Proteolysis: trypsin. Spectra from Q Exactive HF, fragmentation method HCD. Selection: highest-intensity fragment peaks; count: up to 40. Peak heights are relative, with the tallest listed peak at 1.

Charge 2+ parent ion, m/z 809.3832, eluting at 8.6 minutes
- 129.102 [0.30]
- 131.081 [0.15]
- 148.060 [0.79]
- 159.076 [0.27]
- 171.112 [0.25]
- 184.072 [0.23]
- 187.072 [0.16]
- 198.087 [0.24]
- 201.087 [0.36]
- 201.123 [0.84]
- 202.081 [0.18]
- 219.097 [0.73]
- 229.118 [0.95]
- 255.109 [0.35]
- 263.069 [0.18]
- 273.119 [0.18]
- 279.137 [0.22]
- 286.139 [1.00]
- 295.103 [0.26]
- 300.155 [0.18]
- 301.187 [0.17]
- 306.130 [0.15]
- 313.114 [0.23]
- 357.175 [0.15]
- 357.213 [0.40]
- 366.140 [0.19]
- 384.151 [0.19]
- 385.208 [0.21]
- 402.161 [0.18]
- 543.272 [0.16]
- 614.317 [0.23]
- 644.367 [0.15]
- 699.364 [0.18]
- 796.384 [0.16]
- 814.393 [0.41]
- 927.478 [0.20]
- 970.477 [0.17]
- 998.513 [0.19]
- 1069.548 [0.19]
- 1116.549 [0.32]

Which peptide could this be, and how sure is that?
1) VEGVADKDIAAEGGSAE (secure, 99%)

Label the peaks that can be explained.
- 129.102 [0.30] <?>
- 131.081 [0.15] <int SA-CO>
- 148.060 [0.79] <y(1)>
- 159.076 [0.27] <int SA>
- 171.112 [0.25] <int VA>
- 184.072 [0.23] <int GGS-H2O>
- 187.072 [0.16] <int EG>
- 198.087 [0.24] <?>
- 201.087 [0.36] <y(2)-H2O>
- 201.123 [0.84] <a(2)>
- 202.081 [0.18] <int GGS>
- 219.097 [0.73] <y(2)>
- 229.118 [0.95] <b(2)>
- 255.109 [0.35] <?>
- 263.069 [0.18] <?>
- 273.119 [0.18] <int GGSA>
- 279.137 [0.22] <?>
- 286.139 [1.00] <b(3)>
- 295.103 [0.26] <?>
- 300.155 [0.18] <int DIA>
- 301.187 [0.17] <?>
- 306.130 [0.15] <y(3)>
- 313.114 [0.23] <?>
- 357.175 [0.15] <int EGVA>
- 357.213 [0.40] <a(4)>
- 366.140 [0.19] <?>
- 384.151 [0.19] <?>
- 385.208 [0.21] <b(4)>
- 402.161 [0.18] <y(5)-H2O>
- 543.272 [0.16] <?>
- 614.317 [0.23] <?>
- 644.367 [0.15] <?>
- 699.364 [0.18] <b(7)>
- 796.384 [0.16] <b(8)-H2O>
- 814.393 [0.41] <b(8)>
- 927.478 [0.20] <b(9)>
- 970.477 [0.17] <?>
- 998.513 [0.19] <b(10)>
- 1069.548 [0.19] <b(11)>
- 1116.549 [0.32] <?>

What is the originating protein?
non-specific serine/threonine protein kinase (AT9943_LOCUS10040, A0A7G2EM74), residues 98 to 114; it is shared, with other genes numbering 1.